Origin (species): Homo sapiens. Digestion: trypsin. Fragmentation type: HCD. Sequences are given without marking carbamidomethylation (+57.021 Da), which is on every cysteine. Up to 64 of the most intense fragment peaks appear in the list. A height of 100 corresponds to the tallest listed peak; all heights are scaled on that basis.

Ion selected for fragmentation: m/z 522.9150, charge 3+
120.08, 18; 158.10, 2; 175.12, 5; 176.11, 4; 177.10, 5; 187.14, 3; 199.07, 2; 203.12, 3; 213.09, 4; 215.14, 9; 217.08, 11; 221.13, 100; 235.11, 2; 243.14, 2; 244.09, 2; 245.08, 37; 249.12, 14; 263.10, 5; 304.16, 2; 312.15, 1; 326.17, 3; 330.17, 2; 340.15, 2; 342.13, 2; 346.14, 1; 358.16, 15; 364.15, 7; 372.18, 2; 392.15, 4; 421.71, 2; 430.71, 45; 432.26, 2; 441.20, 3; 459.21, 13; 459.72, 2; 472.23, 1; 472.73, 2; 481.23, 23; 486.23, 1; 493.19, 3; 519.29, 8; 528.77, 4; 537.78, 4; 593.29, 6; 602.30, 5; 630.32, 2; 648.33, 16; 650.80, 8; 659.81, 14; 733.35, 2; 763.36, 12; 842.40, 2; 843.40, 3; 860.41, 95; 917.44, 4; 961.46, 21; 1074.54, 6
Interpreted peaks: y1 175.12, y2 304.16, y3 432.26, y4 519.29, y5 648.33, y6 763.36, y7 860.41, y7^2 430.71, y8 961.46, y8^2 481.23, y9 1074.54, y9^2 537.78, y10^2 602.30, y11^2 659.81, y12^2 733.35, b2 249.12, b3 364.15, b4 493.19, y5-H2O 630.32, y7-H2O 842.40, y7-H2O^2 421.71, y8-H2O^2 472.23, y9-H2O^2 528.77, y10-H2O^2 593.29, y11-H2O^2 650.80, b3-H2O 346.14, a2 221.13, internal LT-CO 187.14, internal ES-H2O 199.07, internal PD 213.09, internal LT 215.14, internal ES 217.08, internal FD-CO 235.11, internal Q(deam)L 243.14, internal DQ(deam) 245.08, internal FD 263.10, internal PDE 342.13, internal DQ(deam)L 358.16, internal FDQ(deam) 392.15, internal DQ(deam)LT 459.21, imm(F) 120.08
Sequence: TFDQ(deam)LTPDESKER
Confidence: 0.99
Mods: deamidation on Q4 | Molecular formula: C66H103N17O27 | Cleavages seen: 12 of 12 | Species: Homo sapiens | Measured neutral mass: 1565.723 Da